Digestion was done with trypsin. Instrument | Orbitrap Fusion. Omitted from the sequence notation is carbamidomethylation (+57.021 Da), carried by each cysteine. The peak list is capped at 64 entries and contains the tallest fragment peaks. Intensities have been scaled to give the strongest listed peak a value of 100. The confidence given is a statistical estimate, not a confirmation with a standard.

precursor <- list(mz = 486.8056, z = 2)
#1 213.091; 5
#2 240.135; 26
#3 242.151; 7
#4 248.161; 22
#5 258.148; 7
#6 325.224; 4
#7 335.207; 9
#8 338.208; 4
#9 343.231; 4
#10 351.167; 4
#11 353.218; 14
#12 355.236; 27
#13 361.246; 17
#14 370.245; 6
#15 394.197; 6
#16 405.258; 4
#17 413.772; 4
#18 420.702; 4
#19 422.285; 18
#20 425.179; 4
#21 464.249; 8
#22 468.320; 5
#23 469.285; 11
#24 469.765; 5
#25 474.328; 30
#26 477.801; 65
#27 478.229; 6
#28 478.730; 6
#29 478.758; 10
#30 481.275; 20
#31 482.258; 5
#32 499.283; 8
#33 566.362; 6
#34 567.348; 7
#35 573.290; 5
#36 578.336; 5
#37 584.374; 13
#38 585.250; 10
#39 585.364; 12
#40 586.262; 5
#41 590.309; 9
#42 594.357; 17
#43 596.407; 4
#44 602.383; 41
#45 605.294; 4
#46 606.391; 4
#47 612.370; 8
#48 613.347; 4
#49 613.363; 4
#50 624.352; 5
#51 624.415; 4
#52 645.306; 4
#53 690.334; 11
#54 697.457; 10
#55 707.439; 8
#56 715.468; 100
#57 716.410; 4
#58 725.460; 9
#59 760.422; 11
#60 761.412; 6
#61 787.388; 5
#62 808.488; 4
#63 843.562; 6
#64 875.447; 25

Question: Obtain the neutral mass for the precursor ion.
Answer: 971.597 Da, calculated as (m/z − 1.00728) × 2.

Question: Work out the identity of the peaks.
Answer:
m/z 248.161: y2
m/z 361.246: y3
m/z 474.328: y4
m/z 602.383: y5
m/z 715.468: y6
m/z 843.562: y7
m/z 422.285: y7²⁺
m/z 258.148: b2
m/z 499.283: b4
m/z 612.370: b5
m/z 725.460: b6
m/z 584.374: y5-H2O
m/z 585.364: y5-NH3
m/z 697.457: y6-H2O
m/z 413.772: y7-NH3²⁺
m/z 240.135: b2-H2O
m/z 353.218: b3-H2O
m/z 481.275: b4-H2O
m/z 482.258: b4-NH3
m/z 594.357: b5-H2O
m/z 707.439: b6-H2O
m/z 808.488: b7-H2O
m/z 343.231: a3
m/z 477.801: precursor-H2O²⁺
m/z 242.151: int. LQ
m/z 355.236: int. LQL
m/z 370.245: int. KLQ
m/z 468.320: int. LQLI

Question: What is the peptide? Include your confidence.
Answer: EKLQLITK (almost certain, 99%)

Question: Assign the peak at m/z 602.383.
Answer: It is y5 at m/z 602.383: the last 5 residues (QLITK), charge 1+.

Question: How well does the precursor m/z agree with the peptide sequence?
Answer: Against the calculated m/z of 486.8080, the error is -5.0 ppm.

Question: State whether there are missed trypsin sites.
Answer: After K2; 1 in total.